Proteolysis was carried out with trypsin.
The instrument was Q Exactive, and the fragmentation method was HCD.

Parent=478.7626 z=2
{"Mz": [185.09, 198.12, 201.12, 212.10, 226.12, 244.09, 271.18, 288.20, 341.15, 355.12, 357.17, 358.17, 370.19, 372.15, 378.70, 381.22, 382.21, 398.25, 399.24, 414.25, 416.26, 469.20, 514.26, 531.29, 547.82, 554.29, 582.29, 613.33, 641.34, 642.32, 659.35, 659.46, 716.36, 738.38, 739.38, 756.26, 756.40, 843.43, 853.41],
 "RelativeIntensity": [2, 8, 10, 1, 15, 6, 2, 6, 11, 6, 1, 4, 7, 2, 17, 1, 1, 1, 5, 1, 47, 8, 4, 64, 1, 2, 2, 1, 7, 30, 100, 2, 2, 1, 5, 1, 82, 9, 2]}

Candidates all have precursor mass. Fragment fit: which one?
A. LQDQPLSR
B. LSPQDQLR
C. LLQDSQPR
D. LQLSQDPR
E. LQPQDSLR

B, peptide LSPQDQLR.

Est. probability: 0.99
Peak identities: SP internal = 185.09, PQ-CO internal = 198.12, b2 = 201.12, PQ internal = 226.12, QD internal = 244.09, y2-NH3 = 271.18, y2 = 288.20, PQD internal = 341.15, DQL internal = 357.17, y6-NH3^2 = 370.19, QDQ internal = 372.15, y6^2 = 378.70, y3-H2O = 398.25, y3-NH3 = 399.24, y3 = 416.26, PQDQ internal = 469.20, y4-NH3 = 514.26, y4 = 531.29, PQDQL internal = 582.29, y5-H2O = 641.34, y5-NH3 = 642.32, y5 = 659.35, y6-H2O = 738.38, y6-NH3 = 739.38, y6 = 756.40, y7 = 843.43